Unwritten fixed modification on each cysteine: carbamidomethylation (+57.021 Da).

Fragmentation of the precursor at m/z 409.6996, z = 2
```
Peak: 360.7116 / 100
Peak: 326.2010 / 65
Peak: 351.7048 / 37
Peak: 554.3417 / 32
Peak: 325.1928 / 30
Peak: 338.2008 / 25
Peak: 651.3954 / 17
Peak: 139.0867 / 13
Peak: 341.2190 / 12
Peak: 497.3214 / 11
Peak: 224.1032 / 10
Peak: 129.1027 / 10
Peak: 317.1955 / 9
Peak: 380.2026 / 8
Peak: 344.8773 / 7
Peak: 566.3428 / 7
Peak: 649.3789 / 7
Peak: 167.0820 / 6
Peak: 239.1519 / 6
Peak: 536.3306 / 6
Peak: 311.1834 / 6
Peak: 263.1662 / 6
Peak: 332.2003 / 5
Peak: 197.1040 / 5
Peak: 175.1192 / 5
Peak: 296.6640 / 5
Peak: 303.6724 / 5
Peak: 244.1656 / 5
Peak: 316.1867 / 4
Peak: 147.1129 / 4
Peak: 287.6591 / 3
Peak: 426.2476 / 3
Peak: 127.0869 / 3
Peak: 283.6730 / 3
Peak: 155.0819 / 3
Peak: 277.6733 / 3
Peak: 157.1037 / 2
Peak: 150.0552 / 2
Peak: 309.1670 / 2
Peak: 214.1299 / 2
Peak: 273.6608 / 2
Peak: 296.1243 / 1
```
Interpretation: S[Phospho]PGRPPK (prob. 0.99)
Mods: phosphorylation on S1
Molecular formula: C32H56N11O12P
Monoisotopic mass: 817.3848 Da
Precursor error: -0.1 ppm
Matched intensity: 60%
Bonds covered: 6 of 6
From protein: Delta(14)-sterol reductase LBR (LBR, Q14739)
Protein positions: 86-92
Stretches of unproven order: none
Ion assignments: {"y1": 147.1129, "y2": 244.1656, "y3": 341.2190, "y4": 497.3214, "y5": 554.3417, "y5++": 277.6733, "y6": 651.3954, "y6++": 326.2010, "y1-H2O": 129.1027, "b2-H3PO4": 167.0820, "b3-H3PO4": 224.1032, "b4-H3PO4": 380.2026, "b6-H3PO4++": 287.6591, "precursor-H3PO4++": 360.7116, "int. PG-CO": 127.0869, "int. PG": 155.0819, "int. GR": 214.1299, "int. PGR": 311.1834}

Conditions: The sample was prepared from Homo sapiens. Sample details: material: cancer cell line. Digest: trypsin. Instrument: Q Exactive Plus.